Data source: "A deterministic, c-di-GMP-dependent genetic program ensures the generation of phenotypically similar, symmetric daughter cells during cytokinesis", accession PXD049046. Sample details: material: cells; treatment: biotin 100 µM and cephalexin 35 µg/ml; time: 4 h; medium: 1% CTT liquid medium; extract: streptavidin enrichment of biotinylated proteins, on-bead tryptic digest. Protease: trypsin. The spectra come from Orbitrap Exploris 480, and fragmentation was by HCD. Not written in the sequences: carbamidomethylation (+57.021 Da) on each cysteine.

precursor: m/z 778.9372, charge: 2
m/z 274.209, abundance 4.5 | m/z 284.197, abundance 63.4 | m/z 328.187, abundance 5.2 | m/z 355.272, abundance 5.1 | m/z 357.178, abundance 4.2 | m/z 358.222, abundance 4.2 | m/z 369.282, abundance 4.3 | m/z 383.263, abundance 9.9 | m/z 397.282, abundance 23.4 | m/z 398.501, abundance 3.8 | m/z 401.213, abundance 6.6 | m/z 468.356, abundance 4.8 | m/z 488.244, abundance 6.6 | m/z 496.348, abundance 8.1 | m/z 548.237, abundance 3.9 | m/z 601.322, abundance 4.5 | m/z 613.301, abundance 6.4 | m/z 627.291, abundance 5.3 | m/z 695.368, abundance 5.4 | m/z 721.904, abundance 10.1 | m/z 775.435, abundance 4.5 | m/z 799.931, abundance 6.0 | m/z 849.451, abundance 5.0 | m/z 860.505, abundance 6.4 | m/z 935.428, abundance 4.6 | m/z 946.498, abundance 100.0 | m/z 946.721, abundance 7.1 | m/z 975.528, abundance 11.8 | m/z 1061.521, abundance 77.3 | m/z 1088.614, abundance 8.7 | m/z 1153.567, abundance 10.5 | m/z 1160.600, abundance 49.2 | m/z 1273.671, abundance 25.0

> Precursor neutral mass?
Evaluating 2 × (m/z − 1.00728) gives 1555.860 Da.

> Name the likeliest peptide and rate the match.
{"GLILVDPTFLSPER": "very strong, 99%"}

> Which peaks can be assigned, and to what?
284.20 [b3], 328.19 [int LVD], 369.28 [a4], 397.28 [b4], 401.21 [y3], 468.36 [a5], 488.24 [y4], 496.35 [b5], 601.32 [y5], 849.45 [y7], 946.50 [y8], 1061.52 [y9], 1160.60 [y10], 1273.67 [y11]

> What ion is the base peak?
Assignment for m/z 946.498: y8, i.e. the last 8 residues (PTFLSPER), charge 1+.

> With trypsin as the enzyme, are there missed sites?
No missed cleavages.